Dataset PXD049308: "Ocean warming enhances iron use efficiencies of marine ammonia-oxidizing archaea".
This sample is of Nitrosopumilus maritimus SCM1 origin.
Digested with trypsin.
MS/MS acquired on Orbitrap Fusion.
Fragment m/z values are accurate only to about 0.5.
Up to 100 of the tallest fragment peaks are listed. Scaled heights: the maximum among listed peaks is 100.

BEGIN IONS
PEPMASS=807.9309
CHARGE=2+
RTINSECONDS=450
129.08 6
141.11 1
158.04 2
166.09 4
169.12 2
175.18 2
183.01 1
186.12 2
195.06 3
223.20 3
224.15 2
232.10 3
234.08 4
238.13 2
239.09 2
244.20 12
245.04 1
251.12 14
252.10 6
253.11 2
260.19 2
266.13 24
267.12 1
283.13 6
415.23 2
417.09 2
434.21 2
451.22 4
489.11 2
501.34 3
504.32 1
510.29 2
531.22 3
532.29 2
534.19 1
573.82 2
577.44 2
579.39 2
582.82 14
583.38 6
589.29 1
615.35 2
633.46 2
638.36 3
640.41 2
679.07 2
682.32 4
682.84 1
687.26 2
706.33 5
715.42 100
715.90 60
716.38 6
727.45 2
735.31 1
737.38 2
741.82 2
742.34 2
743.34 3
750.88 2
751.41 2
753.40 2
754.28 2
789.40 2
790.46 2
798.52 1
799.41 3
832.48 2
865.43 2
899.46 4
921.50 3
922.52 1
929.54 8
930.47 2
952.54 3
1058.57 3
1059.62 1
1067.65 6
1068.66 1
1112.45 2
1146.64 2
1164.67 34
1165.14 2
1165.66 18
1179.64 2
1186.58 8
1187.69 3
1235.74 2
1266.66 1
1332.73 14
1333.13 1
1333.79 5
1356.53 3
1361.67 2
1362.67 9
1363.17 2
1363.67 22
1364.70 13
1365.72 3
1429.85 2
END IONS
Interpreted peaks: 244.20 y2; 501.34 y4; 899.46 y8; 1067.65 y10; 1164.67 y11; 582.82 y11++; 1332.73 y13; 715.42 y14++; 750.88 y15++; 186.12 b2; 283.13 b3; 451.22 b5; 716.38 b8; 129.08 y1-H2O; 952.54 y9-H2O; 266.13 b3-NH3; 531.22 b6-NH3; 1068.66 y10 isotope
Likeliest peptide: NAPPAPPAPVSDEKPK
Confidence: firm
Mods: none; Monoisotopic mass: 1613.8413 Da; Error: +3.7 ppm; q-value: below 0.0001; From protein: Cytochrome b/b6 domain (Nmar_1543, A9A4Y5); Location: 454-469; Organism: Nitrosopumilus maritimus; Order taken from the database: P4-A5, P7-A8, P9-D12, E13-K14, P15-K16